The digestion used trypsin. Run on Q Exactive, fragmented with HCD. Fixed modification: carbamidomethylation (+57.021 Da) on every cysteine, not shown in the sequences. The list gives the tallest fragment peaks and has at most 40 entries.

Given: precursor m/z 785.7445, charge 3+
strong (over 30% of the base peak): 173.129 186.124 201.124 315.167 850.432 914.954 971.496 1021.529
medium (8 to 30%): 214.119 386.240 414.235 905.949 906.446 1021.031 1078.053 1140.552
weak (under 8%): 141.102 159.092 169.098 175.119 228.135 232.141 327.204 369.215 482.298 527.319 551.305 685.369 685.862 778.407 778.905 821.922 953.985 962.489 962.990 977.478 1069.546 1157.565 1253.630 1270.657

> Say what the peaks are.
159.092 -> imm. W | 173.129 -> a2 | 175.119 -> y1 | 186.124 -> int NV-CO | 201.124 -> b2 | 214.119 -> int NV | 228.135 -> int LN | 232.141 -> y2 | 315.167 -> b3 | 327.204 -> int LNV | 386.240 -> a4 | 414.235 -> b4 | 527.319 -> b5 | 551.305 -> y4 | 685.369 -> y11++ | 778.407 -> y12++ | 778.905 -> y12++ M+1 | 821.922 -> y13++ | 850.432 -> y14++ | 905.949 -> y15-H2O++ | 906.446 -> y15-NH3++ | 914.954 -> y15++ | 962.489 -> y16-H2O++ | 962.990 -> y16-NH3++ | 971.496 -> y16++ | 977.478 -> y8-NH3 | 1021.031 -> y17++ | 1021.529 -> y17++ M+1 | 1069.546 -> y18-NH3++ | 1078.053 -> y18++ | 1140.552 -> y9-NH3 | 1157.565 -> y9 | 1253.630 -> y10-NH3 | 1270.657 -> y10

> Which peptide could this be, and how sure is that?
SLNVLEGSWVLYELSNYRGR [99%]

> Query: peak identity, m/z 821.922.
The m/z 821.922 peak is y13++, meaning the last 13 residues (SWVLYELSNYRGR), charge 2+.